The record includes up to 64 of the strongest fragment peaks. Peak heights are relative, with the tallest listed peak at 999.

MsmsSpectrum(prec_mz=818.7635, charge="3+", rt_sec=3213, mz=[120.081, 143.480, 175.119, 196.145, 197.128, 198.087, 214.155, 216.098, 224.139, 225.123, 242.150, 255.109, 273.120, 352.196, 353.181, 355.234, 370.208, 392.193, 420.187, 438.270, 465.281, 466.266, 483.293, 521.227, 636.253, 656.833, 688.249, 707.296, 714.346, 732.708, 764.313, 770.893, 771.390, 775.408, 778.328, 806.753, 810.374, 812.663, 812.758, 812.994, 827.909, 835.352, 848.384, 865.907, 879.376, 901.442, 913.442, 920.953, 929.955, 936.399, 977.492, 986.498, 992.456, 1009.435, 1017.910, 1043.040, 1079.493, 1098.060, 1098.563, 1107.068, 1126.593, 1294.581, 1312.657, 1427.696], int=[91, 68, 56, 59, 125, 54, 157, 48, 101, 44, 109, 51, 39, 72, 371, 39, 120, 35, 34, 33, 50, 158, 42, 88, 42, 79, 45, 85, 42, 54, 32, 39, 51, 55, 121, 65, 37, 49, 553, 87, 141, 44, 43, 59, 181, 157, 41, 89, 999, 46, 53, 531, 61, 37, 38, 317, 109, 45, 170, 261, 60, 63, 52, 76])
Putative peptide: QLQLLGFNIDADTEKREH[+57.0215]AAK
Estimated probability: 0.25
Competing matches: QLQLLGFNIDADTEK[+57.0215]REHAAK, 0.25; QLQLLGFNIDADTE[+57.0215]KREHAAK, 0.10; QLQLLGFNIDADTEKRE[+57.0215]HAAK, 0.10
Localization is not certain.
Neutral mass: 2453.269 Da
Fragment assignments (best match): 120.081 immonium F, 214.155 a2, 224.139 b2-H2O, 225.123 b2-NH3, 242.150 b2, 352.196 b3-H2O, 353.181 b3-NH3, 355.234 internal LQL, 370.208 b3, 465.281 b4-H2O, 466.266 b4-NH3, 483.293 b4, 656.833 y11 2+, 714.346 y12 2+, 770.893 y13 2+, 771.390 y13 2+ isotope, 812.758 precursor-H2O 3+, 827.909 y14 2+, 901.442 y15 2+, 920.953 y16-H2O 2+, 929.955 y16 2+, 1043.040 y18 2+, 1098.060 y19-H2O 2+, 1098.563 y19-NH3 2+, 1107.068 y19 2+, 1126.593 y9, 1312.657 y11, 1427.696 y12

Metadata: Organism: Caenorhabditis elegans. Sample details: treatment: BS3 cross-linking; dose: 0.5 mM BS3; extract: in-gel trypsin digest of cross-linked bands. The peptides come from proteins digested with trypsin. Measurements were performed with Orbitrap Ascend as the instrument.